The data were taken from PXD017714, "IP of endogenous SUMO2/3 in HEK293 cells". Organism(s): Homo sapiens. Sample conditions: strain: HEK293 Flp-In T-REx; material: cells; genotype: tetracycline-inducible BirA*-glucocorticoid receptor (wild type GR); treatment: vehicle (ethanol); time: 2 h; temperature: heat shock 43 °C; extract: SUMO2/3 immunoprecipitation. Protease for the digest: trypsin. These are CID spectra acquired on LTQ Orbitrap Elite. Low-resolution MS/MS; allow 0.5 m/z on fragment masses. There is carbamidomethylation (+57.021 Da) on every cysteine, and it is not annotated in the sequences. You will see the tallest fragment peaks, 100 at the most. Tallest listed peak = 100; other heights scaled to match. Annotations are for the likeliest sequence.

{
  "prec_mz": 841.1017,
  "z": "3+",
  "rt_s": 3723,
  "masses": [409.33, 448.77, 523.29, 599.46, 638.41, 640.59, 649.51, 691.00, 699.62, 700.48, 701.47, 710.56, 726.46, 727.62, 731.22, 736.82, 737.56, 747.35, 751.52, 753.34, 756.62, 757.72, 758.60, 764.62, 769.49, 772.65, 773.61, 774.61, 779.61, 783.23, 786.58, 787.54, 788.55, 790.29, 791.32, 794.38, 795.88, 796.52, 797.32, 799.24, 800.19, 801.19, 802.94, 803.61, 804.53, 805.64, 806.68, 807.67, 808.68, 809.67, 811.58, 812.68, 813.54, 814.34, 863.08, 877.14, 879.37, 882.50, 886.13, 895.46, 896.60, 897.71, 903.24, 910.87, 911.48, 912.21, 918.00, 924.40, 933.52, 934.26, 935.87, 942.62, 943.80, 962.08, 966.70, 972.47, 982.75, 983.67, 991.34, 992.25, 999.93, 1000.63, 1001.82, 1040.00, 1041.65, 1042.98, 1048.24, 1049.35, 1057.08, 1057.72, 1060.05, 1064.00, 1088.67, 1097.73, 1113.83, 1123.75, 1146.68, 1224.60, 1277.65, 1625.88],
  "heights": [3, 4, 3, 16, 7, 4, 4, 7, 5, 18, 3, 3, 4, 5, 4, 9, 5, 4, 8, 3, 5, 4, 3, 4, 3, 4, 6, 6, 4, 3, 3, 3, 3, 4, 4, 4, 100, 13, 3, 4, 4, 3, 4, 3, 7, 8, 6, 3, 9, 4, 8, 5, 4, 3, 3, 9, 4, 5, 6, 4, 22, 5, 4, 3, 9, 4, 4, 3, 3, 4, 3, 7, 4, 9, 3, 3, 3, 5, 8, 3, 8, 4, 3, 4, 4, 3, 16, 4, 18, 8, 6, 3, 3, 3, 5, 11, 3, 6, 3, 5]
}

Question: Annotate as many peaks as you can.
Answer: 599.46 y6; 700.48 y7; 896.60 y9; 983.67 y10; 1097.73 y11; 649.51 y13(2+); 756.62 y15(2+); 886.13 y17(2+); 942.62 y18(2+); 999.93 y19(2+); 1057.08 y20(2+); 409.33 b4; 523.29 b5; 638.41 b6; 751.52 b7; 882.50 b8; 1123.75 b10; 1625.88 b15; 911.48 b17(2+); 962.08 b18(2+); 1088.67 b21(2+); 877.14 y17-H2O(2+); 1048.24 y20-H2O(2+); 701.47 y7 M+1; 897.71 y9 M+1

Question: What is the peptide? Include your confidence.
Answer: [Gln->pyro-Glu]-QAIINDLMQLTAENSPVTPVGAQK
ID confidence: 0.99

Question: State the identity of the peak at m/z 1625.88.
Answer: m/z 1625.88 is due to b15, that is, the first 15 residues (QAIINDLMQLTAENS), charge 1+.